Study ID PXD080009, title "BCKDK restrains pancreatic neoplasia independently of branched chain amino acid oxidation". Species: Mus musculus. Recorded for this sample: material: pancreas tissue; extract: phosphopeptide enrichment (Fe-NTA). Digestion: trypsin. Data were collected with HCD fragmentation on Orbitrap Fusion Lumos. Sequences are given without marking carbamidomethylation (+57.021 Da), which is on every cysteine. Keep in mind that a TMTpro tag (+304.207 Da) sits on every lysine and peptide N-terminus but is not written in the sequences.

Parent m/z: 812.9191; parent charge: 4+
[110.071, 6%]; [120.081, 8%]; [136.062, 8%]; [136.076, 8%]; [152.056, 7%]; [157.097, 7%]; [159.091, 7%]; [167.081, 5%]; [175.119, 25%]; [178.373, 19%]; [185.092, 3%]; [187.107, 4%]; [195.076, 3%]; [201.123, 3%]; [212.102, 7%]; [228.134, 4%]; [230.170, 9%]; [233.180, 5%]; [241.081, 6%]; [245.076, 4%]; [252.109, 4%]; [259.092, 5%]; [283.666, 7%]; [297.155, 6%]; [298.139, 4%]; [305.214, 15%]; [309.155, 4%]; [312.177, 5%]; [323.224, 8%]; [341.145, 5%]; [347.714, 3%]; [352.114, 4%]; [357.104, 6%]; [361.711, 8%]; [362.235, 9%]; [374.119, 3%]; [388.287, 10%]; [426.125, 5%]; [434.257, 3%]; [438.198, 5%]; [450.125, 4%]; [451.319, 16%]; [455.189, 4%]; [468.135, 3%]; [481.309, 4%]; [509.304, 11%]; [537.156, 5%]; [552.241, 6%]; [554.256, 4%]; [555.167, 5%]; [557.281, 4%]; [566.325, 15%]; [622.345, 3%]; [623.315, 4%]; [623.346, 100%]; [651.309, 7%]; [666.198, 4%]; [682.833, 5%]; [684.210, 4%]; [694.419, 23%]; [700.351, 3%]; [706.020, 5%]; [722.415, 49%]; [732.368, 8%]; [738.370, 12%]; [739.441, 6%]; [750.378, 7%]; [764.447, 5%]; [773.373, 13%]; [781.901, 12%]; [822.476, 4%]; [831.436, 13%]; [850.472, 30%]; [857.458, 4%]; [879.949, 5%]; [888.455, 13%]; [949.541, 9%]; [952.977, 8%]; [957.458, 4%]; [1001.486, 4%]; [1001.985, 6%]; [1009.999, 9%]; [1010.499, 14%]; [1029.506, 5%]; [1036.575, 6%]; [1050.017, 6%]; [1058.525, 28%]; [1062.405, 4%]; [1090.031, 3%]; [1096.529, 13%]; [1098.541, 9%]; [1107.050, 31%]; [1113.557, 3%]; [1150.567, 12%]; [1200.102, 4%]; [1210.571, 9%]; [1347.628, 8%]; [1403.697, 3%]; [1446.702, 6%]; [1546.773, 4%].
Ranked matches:
- GFGGVQVSPPNENVVVHNPSRPWWER, probability 0.99
PTMs: only the fixed ones; Molecular formula: C141[13C]7H219N41[15N]2O40; Error: -3.9 ppm; Matched intensity: 73%; Cleavages seen: 19 of 25; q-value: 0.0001; Precursor neutral mass: 3247.647 Da; Residues whose order the peaks leave open: H17-N18, P19-R21, P22-E25
Peak identities: 110.071 -> immonium H; 120.081 -> immonium F; 157.097 -> int. GV; 159.091 -> immonium W; 167.081 -> int. SP-H2O; 175.119 -> y1; 185.092 -> int. SP; 187.107 -> int. VS; 212.102 -> int. PN; 228.134 -> int. VQ; 252.109 -> int. HN; 305.214 -> tag ion; 309.155 -> int. PPN; 341.145 -> int. PNE; 362.235 -> b1; 438.198 -> int. PPNE; 455.189 -> int. PNEN; 481.309 -> a2; 509.304 -> b2; 552.241 -> int. PPNEN; 554.256 -> int. PNENV; 557.281 -> y8++; 566.325 -> b3; 623.346 -> b4; 651.309 -> int. PPNENV; 682.833 -> y10++; 694.419 -> a5; 706.020 -> y17+++; 722.415 -> b5; 732.368 -> y11++; 738.370 -> y18+++; 773.373 -> y5; 781.901 -> y12++; 822.476 -> a6; 831.436 -> y13++; 850.472 -> b6; 879.949 -> y14-NH3++; 888.455 -> y14++; 949.541 -> b7; 952.977 -> y15++; 1001.486 -> y16-NH3++; 1001.985 -> y16-NH3++ iso1; 1009.999 -> y16++; 1010.499 -> y16++ iso1; 1036.575 -> b8; 1050.017 -> y17-NH3++; 1058.525 -> y17++; 1096.529 -> y8-NH3; 1098.541 -> y18-NH3++; 1107.050 -> y18++; 1113.557 -> y8; 1150.567 -> y19++; 1200.102 -> y20++; 1210.571 -> y9-NH3; 1347.628 -> y10-NH3; 1446.702 -> y11-NH3